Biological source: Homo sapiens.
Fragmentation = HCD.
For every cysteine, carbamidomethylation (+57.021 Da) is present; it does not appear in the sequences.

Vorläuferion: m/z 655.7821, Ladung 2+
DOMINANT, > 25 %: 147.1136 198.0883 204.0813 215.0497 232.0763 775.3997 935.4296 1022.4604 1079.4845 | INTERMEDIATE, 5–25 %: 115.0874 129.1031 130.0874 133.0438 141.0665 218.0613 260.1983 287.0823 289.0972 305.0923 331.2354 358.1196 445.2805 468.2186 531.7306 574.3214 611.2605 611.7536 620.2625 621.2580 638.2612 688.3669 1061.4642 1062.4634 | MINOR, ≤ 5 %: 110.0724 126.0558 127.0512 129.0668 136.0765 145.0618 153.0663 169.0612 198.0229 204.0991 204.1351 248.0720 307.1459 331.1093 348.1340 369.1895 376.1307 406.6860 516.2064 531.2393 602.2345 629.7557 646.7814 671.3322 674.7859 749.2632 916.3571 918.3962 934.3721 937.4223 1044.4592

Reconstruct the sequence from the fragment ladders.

With a charge of 2+, the precursor at m/z 655.7821 amounts to 1309.550 Da as a neutral molecule.

y series | from C-terminus | start H2O + H+ (19.018):
y1 147.1136: +128.0958 = K
y2 260.1983: +113.0847 = L/I
y3 331.2354: +71.0371 = A
y4 445.2805: +114.0451 = N
y5 574.3214: +129.0409 = E
y6 688.3669: +114.0455 = N
y7 775.3997: +87.0328 = S
y8 935.4296: +160.0299 = C(+57.02)
y9 1022.4604: +87.0308 = S
y10 1079.4845: +57.0241 = G
How far from the last y ion to MH+? 231.07 = a gap, perhaps A + C(+57.02)

b-ion series, N-terminus onward, starting at 1.007 (a proton):
b2 232.0763: +231.0690 = a gap, perhaps A + C(+57.02)
b3 289.0972: +57.0209 = G
b4 376.1307: +87.0335 = S

So far the sequence reads (231.0690 Da)GSCSNENALK, with masses in place of the unread parts. L is written for L/I.

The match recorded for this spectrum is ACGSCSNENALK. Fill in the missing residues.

The gap of 231.0690 is AC(cam), calculated 231.068.
The whole peptide comes to 1309.539 Da, against 1309.550 measured.

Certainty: 0.99
Fragment annotation: y1 at 147.1136, y2 at 260.1983, y3 at 331.2354, y4 at 445.2805, y5 at 574.3214, y6 at 688.3669, y7 at 775.3997, y8 at 935.4296, y8^2 at 468.2186, y9 at 1022.4604, y10 at 1079.4845, y11^2 at 620.2625, b2 at 232.0763, b3 at 289.0972, b4 at 376.1307, y1-18 at 129.1031, y1-17 at 130.0874, y8-17 at 918.3962, y10-18 at 1061.4642, y10-17 at 1062.4634, y10-18^2 at 531.2393, y10-17^2 at 531.7306, y11-18^2 at 611.2605, y11-17^2 at 611.7536, b4-18 at 358.1196, a2 at 204.0813, a4 at 348.1340, prec-18^2 at 646.7814, internal GS-18 at 127.0512, internal GS at 145.0618, internal CG at 218.0613, internal SC at 248.0720, internal CGS-18 at 287.0823, internal CGS at 305.0923, imm C(cam) at 133.0438